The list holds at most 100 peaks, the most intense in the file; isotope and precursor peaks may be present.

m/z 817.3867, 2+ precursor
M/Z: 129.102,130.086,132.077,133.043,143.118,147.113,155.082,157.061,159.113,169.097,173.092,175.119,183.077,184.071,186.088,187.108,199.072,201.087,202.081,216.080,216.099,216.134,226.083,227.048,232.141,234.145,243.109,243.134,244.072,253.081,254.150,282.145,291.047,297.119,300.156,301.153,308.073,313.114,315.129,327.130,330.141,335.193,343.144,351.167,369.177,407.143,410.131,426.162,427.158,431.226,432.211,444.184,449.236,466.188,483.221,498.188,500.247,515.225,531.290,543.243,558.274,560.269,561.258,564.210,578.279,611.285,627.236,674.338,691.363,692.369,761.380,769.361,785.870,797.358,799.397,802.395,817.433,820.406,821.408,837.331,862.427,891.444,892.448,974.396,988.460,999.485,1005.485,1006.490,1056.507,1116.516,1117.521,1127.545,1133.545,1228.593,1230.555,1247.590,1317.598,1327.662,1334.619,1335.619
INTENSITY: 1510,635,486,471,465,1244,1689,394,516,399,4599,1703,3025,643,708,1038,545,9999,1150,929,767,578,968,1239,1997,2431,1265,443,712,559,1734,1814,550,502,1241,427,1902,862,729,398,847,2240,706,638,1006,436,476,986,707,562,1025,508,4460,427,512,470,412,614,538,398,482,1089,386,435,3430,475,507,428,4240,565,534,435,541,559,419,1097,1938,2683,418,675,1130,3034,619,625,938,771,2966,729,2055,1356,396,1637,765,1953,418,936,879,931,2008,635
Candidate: EAVSNQNAELENTSK
Match confidence: very strong
Formula: C65H108N20O29; Calculated mass: 1632.7591 Da; Precursor mass error: -0.2 ppm; Bonds covered: 13 of 14; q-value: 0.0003; Neutral mass: 1632.759 Da; Order not shown by the fragments: E1-A2
Matched peaks:
129.102 y1-H2O
130.086 y1-NH3
147.113 y1
159.113 int(VS-CO)
169.097 int(VS-H2O)
173.092 a2
183.077 b2-H2O
184.071 int(SN-H2O)
186.088 int(NA)
187.108 int(VS)
201.087 b2
202.081 int(SN)
216.099 int(NT)
216.134 y2-H2O
234.145 y2
243.109 int(NQ)
243.134 int(EL)
282.145 b3-H2O
297.119 int(NAE-H2O)
300.156 b3
301.153 int(VSN)
315.129 int(NAE)
330.141 int(SNQ)
335.193 y3
369.177 b4-H2O
431.226 y4-H2O
432.211 y4-NH3
444.184 int(SNQN)
449.236 y4
483.221 b5-H2O
558.274 y10-H2O^2+
560.269 y5-H2O
578.279 y5
611.285 b6-H2O
674.338 y6-NH3
691.363 y6
692.369 y6 iso1
802.395 y7-H2O
820.406 y7
821.408 y7 iso1
891.444 y8
892.448 y8 iso1
988.460 y9-NH3
1005.485 y9
1006.490 y9 iso1
1116.516 y10-NH3
1117.521 y10-NH3 iso1
1133.545 y10
1230.555 y11-NH3
1247.590 y11
1317.598 y12-NH3
1334.619 y12
1335.619 y12 iso1

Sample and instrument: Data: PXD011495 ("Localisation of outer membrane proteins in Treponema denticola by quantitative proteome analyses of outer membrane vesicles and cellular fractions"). The specimen is from Treponema denticola ATCC 35405. Experimental condition: strain: ATCC 35405. Digestion enzyme: trypsin. Instrument: Q Exactive (fragmentation by HCD).